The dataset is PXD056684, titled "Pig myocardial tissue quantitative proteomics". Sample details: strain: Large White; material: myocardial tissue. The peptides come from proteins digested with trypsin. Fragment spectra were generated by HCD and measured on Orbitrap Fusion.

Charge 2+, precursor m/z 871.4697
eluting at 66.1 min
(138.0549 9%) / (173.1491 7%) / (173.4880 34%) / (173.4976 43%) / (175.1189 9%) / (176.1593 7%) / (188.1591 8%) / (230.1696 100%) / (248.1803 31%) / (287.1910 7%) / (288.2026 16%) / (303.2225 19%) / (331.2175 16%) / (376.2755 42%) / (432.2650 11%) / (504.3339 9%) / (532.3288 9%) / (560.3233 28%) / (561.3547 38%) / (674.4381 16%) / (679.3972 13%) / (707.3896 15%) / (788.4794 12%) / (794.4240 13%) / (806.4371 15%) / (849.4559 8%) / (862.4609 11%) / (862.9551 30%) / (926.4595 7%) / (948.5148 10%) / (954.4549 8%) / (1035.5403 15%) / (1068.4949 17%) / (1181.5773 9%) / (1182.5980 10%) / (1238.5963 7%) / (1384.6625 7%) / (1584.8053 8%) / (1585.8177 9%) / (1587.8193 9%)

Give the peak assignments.
mz,ion
376.2755,y1
504.3339,y2
561.3547,y3
674.4381,y4
788.4794,y5
948.5148,y6
1035.5403,y7
331.2175,b1
432.2650,b2
560.3233,b3
707.3896,b4
794.4240,b5
954.4549,b6
1068.4949,b7
1181.5773,b8
1238.5963,b9
303.2225,a1
532.3288,a3
679.3972,a4
926.4595,a6
862.4609,precursor-H2O 2+
862.9551,precursor-NH3 2+
230.1696,intact tag

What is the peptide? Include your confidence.
(+229.16)-TTQFSC(+57.02)NLGQK(+229.16) (0.99)

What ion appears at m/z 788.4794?
It is y5 at m/z 788.4794: the last 5 residues (NLGQK), charge 1+.

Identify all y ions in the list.
y1, y2, y3, y4, y5, y6 and y7.